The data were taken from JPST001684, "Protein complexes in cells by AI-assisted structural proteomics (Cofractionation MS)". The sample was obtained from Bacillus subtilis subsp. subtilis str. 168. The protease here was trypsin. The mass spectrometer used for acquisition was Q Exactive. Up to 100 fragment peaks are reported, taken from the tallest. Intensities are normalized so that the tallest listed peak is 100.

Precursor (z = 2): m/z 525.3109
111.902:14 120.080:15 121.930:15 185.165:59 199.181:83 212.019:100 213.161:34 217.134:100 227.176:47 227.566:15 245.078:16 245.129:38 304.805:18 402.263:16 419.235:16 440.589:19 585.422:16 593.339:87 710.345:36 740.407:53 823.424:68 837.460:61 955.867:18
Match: IVPFFASLR - fairly confident, 90%
Modified residues: none; Elemental formula: C52H80N12O11; Share of listed intensity explained: 34%; Backbone bonds with an ion: 3 of 8; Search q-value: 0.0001
Fragment matches: 120.08 imm(F); 185.17 a_2; 213.16 b_2; 419.24 y_7(2+); 593.34 y_5; 740.41 y_6; 837.46 y_7